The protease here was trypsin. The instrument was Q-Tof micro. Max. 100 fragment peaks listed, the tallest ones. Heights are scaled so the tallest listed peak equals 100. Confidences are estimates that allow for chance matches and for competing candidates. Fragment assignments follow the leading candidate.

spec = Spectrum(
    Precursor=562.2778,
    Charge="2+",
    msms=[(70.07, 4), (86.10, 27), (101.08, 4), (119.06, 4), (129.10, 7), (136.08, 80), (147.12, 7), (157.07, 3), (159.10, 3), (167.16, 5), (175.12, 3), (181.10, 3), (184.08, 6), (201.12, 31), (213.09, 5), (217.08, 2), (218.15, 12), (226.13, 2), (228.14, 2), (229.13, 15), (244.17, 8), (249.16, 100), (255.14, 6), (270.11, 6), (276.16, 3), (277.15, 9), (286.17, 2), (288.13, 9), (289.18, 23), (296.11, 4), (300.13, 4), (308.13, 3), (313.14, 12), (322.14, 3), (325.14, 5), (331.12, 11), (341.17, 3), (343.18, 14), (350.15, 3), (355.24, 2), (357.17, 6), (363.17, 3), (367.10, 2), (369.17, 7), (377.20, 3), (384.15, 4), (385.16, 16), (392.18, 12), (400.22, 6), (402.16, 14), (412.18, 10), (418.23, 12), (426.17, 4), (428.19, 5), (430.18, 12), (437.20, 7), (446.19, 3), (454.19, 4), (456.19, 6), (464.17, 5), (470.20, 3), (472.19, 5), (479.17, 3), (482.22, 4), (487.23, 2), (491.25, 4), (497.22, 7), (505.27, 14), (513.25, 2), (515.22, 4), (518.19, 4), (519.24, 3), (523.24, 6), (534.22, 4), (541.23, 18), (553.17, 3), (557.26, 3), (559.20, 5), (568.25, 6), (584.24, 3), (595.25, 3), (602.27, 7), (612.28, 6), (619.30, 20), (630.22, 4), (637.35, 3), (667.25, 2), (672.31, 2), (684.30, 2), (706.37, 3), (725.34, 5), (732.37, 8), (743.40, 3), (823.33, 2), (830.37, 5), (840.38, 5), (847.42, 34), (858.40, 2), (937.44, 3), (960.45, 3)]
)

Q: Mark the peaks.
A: {"y1": 147.12, "y2": 218.15, "y3": 289.18, "y4": 418.23, "y7": 732.37, "y8": 847.42, "b2": 277.15, "b3": 392.18, "b4": 505.27, "b5": 619.30, "y1-H2O": 129.10, "y2-NH3": 201.12, "y4-H2O": 400.22, "y5-H2O": 487.23, "y8-NH3": 830.37, "b5-NH3": 602.27, "b9-NH3": 960.45, "a1": 136.08, "a2": 249.16, "int. SE": 217.08, "int. IN": 228.14, "int. NSE": 331.12, "int. NSEA": 402.16, "immonium L/I": 86.10}

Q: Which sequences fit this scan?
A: YIDINSEAAK
P(correct): 99%